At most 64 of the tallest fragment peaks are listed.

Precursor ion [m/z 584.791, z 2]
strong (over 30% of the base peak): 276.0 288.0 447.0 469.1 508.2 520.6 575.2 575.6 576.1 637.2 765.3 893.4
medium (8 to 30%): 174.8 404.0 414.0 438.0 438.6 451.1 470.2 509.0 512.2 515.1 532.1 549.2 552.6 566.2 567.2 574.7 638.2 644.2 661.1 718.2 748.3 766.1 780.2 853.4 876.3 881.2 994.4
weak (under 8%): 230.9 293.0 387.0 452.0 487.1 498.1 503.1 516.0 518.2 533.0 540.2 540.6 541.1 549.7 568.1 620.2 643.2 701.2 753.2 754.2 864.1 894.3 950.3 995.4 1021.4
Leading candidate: AGFQQEGYLR (confidence 99%)
Theoretical neutral mass: 1167.5673 Da; Intensity explained: 67%; Bonds covered: 9 of 9; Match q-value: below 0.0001; Neutral mass: 1167.567 Da; Residues the ladder does not order: none
Assignments: 765.3 -> y6, 508.2 -> y4, 637.2 -> y5, 520.6 -> y8++, 575.6 -> precursor-H2O++, 276.0 -> b3, 893.4 -> y7, 447.0 -> y7++, 288.0 -> y2, 994.4 -> b9, 549.2 -> y9++, 404.0 -> b4, 451.1 -> y3, 532.1 -> b5, 661.1 -> b6, 766.1 -> y6 M+1, 881.2 -> b8, 638.2 -> y5 M+1, 515.1 -> b5-NH3, 748.3 -> y6-NH3, 644.2 -> b6-NH3, 876.3 -> y7-NH3, 509.0 -> y4 M+1, 718.2 -> b7, 864.1 -> b8-NH3, 643.2 -> b6-H2O, 620.2 -> y5-NH3, 387.0 -> b4-NH3, 995.4 -> b9 M+1, 701.2 -> b7-NH3, 533.0 -> b5 M+1, 894.3 -> y7 M+1, 452.0 -> y3 M+1, 540.2 -> y9-H2O++

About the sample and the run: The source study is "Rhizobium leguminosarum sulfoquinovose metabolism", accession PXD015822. Sample species: Rhizobium cf. leguminosarum. The study examines how Rhizobium leguminosarum metabolises sulfoquinovose by comparing whole-cell proteomes of cultures grown with and without sulfoquinovose. Five biological replicates per growth condition were analysed by label-free quantification. Conditions of this sample: material: whole cell lysate; treatment: sulfoquinovose. The protease used was trypsin. Spectra were recorded on LTQ Orbitrap Elite using CID fragmentation. Fragment tolerance: 0.5 m/z.